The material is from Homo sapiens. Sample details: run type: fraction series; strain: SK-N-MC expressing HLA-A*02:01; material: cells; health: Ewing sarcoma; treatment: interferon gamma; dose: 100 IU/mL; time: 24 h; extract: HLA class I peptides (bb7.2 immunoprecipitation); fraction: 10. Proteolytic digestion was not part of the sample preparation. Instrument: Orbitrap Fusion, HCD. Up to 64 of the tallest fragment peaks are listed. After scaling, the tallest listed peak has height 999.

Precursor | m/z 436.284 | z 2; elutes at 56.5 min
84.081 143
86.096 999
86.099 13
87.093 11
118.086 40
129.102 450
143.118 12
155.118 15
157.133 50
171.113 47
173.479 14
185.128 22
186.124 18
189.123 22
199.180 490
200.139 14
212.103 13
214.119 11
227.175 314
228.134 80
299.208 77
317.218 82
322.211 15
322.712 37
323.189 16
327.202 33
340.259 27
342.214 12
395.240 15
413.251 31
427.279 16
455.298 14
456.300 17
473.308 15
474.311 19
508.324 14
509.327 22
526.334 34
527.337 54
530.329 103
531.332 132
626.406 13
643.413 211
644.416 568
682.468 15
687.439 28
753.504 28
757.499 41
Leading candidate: ALGTALKVV
Reliability: doubtful, 35%
Could also be: NRKKRAV - doubtful, 15%; something unlisted - tentative, 50%
Neutral mass: 870.553 Da
Fragment annotation (best match):
mz,ion
84.081,immonium K-17
86.096,immonium L/I
118.086,y1
157.133,a2
185.128,b2
427.279,precursor-18^2+
687.439,y7
Another precursor seems to contribute: IILGGVKAV (2+), giving y2 189.123, b2 227.175, y3 317.218, b3 340.259, y5 473.308, y6 530.329, y7 643.413